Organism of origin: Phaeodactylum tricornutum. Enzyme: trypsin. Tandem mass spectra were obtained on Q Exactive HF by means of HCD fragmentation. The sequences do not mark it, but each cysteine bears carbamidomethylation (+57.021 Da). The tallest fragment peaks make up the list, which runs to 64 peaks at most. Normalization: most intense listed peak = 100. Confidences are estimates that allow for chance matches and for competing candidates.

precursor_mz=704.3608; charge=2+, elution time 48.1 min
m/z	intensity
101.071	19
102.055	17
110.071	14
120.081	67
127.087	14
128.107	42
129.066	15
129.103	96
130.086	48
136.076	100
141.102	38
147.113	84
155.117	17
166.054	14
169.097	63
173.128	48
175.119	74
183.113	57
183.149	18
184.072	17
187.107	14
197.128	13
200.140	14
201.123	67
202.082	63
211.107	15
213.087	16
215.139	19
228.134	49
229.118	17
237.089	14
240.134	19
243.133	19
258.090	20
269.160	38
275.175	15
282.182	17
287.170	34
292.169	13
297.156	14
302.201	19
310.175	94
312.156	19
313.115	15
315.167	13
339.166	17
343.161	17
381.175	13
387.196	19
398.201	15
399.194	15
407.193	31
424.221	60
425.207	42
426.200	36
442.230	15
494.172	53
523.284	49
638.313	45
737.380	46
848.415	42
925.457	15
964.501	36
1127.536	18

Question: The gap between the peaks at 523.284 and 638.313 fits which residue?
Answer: The residue matching the gap of 115.029 is aspartate (D), residue mass 115.027.

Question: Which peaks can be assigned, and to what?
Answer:
m/z 147.113: y1 +K
m/z 310.175: y2 +Y
m/z 424.221: y3 +N
m/z 523.284: y4 +V
m/z 638.313: y5 +D
m/z 737.380: y6 +V
m/z 964.501: y8 +VQ
m/z 202.082: b3 +GGS
m/z 315.167: b4 +L
m/z 129.103: y1-H2O
m/z 130.086: y1-NH3
m/z 407.193: y3-NH3
m/z 848.415: y7-NH3
m/z 184.072: b3-H2O
m/z 297.156: b4-H2O
m/z 426.200: b5-H2O
m/z 287.170: a4
m/z 343.161: internal QVD
m/z 442.230: internal VQVD
m/z 101.071: immonium Q
m/z 102.055: immonium E
m/z 136.076: immonium Y

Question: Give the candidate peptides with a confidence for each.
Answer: GGSLEVQVDVNYK
Est. probability: 99%
Runners-up: none found